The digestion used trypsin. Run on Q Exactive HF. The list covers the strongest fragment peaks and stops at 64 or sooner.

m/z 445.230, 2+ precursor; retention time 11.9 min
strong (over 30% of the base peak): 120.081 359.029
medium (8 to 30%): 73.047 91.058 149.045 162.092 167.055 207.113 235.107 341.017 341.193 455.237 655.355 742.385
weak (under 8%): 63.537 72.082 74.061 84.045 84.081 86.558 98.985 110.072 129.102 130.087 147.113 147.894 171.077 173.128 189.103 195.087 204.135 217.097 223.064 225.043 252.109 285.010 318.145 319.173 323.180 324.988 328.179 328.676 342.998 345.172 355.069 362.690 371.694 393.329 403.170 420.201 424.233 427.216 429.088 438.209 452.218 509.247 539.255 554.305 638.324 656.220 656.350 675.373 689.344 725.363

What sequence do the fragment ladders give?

Neutral precursor mass: 888.445 Da, from m/z 445.230 at charge 2+.

y ladder from the C-terminus, baseline water + proton = 19.018:
y1 147.113: +128.095 = K
y2 204.135: +57.022 = G
y3 341.193: +137.058 = H
y4 455.237: +114.044 = N
y5 554.305: +99.068 = V
y6 655.355: +101.050 = T
y7 742.385: +87.030 = S
Remaining mass between the last y ion and MH+: 147.07 = F

Result: FSTVNHGK, 888.445 Da (calculated).

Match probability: 0.99
Assigned peaks: 120.081 (immonium F); 207.113 (a2+); 655.355 (y6+); 455.237 (y4+); 742.385 (y7+); 235.107 (b2+); 341.193 (y3+); 554.305 (y5+); 84.081 (immonium K-NH3); 319.173 (y6-H2O++); 371.694 (y7++); 74.061 (immonium T); 318.145 (b3-H2O+); 129.102 (y1-H2O+); 328.179 (y6++); 252.109 (internal NH); 110.072 (immonium H); 204.135 (y2+); 217.097 (b2-H2O+); 438.209 (y4-NH3+); 72.082 (immonium V); 130.087 (y1-NH3+); 638.324 (y6-NH3+); 147.113 (y1+); 725.363 (y7-NH3+); 195.087 (internal HG); 323.180 (y3-H2O+); 362.690 (y7-H2O++)